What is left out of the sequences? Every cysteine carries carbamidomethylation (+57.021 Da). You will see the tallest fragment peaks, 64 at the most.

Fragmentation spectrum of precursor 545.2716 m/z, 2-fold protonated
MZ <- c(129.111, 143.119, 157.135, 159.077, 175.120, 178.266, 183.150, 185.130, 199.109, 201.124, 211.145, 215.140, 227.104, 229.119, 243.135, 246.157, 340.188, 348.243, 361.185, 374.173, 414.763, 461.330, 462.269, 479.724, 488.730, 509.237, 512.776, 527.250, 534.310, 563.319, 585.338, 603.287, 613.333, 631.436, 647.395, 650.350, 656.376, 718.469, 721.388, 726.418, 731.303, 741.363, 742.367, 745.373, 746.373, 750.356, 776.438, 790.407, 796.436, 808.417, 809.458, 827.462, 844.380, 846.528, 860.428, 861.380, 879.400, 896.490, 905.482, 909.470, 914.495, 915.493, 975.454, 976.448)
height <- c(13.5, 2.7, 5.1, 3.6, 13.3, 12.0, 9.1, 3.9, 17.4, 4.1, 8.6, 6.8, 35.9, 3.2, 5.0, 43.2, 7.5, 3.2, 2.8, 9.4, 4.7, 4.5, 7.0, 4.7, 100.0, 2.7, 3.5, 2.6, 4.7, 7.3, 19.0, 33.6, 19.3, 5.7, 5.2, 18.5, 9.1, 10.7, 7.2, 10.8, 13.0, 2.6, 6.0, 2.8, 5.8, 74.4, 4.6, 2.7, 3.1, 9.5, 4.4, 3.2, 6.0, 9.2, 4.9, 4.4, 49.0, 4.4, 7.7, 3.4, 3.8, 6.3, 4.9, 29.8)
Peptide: IPEFGGQDAR
Confidence: almost certain
Mods: none
Chemical formula: C47H72N14O16
Calculated mass: 1088.5251 Da
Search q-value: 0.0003
Species: Rhizobium etli
Measured neutral mass: 1088.529 Da
Residues whose order the peaks leave open: G5-Q7
Identified fragments:
175.12 → y1
183.15 → a2
199.11 → int. PE-CO
211.15 → b2
227.10 → int. PE
246.16 → y2
340.19 → b3
361.19 → y3
374.17 → int. PEF
479.72 → y9-H2O(2+)
488.73 → y9(2+)
603.29 → y6
750.36 → y7
844.38 → b8
879.40 → y8
976.45 → y9

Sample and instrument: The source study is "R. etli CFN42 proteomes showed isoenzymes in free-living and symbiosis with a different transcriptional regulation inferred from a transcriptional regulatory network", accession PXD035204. The sample analysed here came from Rhizobium etli CFN 42. Sample details: strain: CFN42; material: bacteroids from root nodules; setting: symbiosis with Phaseolus vulgaris; time: 18 days post-inoculation. Cleavage enzyme: trypsin. MS instrument: LTQ | fragmentation: HCD.